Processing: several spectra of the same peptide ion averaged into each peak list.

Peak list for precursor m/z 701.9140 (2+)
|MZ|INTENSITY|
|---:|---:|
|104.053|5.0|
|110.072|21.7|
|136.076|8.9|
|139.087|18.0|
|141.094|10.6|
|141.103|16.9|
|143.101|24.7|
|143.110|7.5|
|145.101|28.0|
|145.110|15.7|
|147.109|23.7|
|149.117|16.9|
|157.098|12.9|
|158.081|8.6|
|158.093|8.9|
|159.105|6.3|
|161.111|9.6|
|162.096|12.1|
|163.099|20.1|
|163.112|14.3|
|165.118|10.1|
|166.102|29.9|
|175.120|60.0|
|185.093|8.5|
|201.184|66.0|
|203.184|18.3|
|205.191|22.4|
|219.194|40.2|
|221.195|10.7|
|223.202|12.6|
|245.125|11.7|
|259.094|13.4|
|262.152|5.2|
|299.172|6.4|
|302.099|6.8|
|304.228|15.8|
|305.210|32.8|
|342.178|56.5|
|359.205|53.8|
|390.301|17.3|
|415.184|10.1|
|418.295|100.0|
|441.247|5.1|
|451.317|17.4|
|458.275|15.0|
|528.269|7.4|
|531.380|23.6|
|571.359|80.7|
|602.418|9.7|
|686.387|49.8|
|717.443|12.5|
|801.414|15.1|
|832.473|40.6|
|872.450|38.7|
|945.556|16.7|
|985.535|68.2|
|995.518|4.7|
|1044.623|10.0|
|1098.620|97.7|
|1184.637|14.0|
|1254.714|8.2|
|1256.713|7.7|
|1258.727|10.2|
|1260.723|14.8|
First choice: [iTRAQ8plex]-LLADDIVPSR, very high
Intensity explained: 53%
Bonds covered: 9 of 9
Protein match: Osmotically-inducible protein Y (osmY, P0AFH8)
Location: 146-155
Annotated peaks: 157.098 -> int(PS-CO); 158.093 -> y1-NH3; 175.120 -> y1; 185.093 -> int(PS); 245.125 -> y2-NH3; 262.152 -> y2; 302.099 -> int(ADD); 305.210 -> cleaved tag; 342.178 -> y3-NH3; 359.205 -> y3; 390.301 -> a1; 415.184 -> int(LADD); 418.295 -> b1; 441.247 -> y4-NH3; 458.275 -> y4; 531.380 -> b2; 571.359 -> y5; 602.418 -> b3; 686.387 -> y6; 717.443 -> b4; 801.414 -> y7; 832.473 -> b5; 872.450 -> y8; 945.556 -> b6; 985.535 -> y9; 1044.623 -> b7

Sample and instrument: The sample was prepared from Escherichia coli. Fragmentation was done with HCD.